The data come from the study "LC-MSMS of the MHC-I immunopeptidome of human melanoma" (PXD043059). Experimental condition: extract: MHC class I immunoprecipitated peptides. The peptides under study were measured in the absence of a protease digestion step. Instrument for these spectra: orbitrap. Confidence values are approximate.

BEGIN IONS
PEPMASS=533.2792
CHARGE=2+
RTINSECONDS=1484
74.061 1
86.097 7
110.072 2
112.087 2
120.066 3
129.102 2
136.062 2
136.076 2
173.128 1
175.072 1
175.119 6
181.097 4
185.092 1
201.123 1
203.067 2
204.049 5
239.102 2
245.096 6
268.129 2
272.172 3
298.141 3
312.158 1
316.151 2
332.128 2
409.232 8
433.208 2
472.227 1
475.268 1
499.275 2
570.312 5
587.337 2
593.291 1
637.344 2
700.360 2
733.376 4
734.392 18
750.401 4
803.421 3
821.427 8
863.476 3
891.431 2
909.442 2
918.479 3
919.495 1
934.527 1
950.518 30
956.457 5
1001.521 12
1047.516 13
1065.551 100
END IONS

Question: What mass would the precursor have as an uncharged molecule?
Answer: Result 1064.544 Da; calc: (m/z − 1.00728) × 2.

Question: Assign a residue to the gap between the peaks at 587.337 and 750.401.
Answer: The spacing of 163.064 matches tyrosine (Y), whose residue mass is 163.063.

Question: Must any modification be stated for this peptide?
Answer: No modifications to list.

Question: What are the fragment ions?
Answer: 175.119 y1 +R | 587.337 y5 | 750.401 y6 +Y | 950.518 y8 +SL | 203.067 b2 +DS | 316.151 b3 +L | 891.431 b8 | 499.275 y4-NH3 | 570.312 y5-NH3 | 733.376 y6-NH3 | 298.141 b3-H2O | 175.072 a2 | 1065.551 precursor | 86.097 imm. L/I | 112.087 imm. R-NH3 | 136.076 imm. Y

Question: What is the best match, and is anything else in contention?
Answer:
  DSLYAQGRR (0.90)

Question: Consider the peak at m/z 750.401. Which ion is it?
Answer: That peak, m/z 750.401, is y6: the last 6 residues (YAQGRR), charge 1+.

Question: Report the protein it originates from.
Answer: Ribosomal protein eL42-like (RPL36AL, Q969Q0), residues 31 to 39.